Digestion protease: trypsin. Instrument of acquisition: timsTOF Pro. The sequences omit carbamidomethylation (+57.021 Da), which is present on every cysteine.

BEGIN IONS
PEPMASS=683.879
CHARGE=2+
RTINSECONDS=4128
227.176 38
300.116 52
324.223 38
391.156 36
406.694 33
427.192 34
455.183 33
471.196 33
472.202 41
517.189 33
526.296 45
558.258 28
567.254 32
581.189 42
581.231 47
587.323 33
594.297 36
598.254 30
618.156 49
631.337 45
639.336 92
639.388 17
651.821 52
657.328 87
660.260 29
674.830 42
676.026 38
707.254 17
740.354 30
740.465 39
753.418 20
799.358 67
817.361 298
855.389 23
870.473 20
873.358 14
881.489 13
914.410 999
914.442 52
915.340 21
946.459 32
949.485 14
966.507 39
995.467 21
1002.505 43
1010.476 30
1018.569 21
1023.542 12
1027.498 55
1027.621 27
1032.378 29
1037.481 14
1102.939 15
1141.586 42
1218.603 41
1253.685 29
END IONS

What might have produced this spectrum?
1) ILILPCVNPDGR: 99%

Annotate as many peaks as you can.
[(558.258, "y5"), (657.328, "y6"), (817.361, "y7"), (914.410, "y8"), (1027.498, "y9"), (1253.685, "y11"), (227.176, "b2"), (427.192, "y4-NH3"), (799.358, "y7-H2O"), (1010.476, "y9-NH3")]

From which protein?
Carboxypeptidase D-like (LOC113070073, A0A6P6MRI6, Carassius auratus), residues 942 to 953 (other genes whose proteins hold it: 4).

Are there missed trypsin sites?
None were missed.